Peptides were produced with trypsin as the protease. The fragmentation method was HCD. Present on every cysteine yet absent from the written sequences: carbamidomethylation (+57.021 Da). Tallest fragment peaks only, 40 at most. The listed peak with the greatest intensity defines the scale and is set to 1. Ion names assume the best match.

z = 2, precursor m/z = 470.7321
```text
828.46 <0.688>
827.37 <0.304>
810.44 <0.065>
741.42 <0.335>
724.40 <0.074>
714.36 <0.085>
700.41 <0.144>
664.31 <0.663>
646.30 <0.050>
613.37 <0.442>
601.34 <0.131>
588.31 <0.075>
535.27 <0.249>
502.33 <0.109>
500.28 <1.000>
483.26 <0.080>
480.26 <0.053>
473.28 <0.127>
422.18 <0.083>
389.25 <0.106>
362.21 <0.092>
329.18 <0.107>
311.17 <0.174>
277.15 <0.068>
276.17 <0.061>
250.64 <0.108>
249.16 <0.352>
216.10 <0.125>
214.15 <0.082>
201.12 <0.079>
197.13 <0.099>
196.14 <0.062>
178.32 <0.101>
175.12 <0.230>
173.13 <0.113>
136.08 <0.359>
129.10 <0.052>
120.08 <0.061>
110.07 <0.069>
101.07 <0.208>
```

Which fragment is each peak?
y1 +R	175.12
y3 +CS	422.18
y4 +L	535.27
y5 +E	664.31
y6 +Y	827.37
b2 +LY	277.15
y5-18	646.30
a2	249.16
immonium Y	136.08

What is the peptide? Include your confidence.
LYELCSR
Estimated probability: 99%

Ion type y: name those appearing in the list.
y1, y3, y4, y5 and y6.

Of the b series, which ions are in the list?
b2.

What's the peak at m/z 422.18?
What appears at m/z 422.18 is y3, namely the last 3 residues (CSR), charge 1+.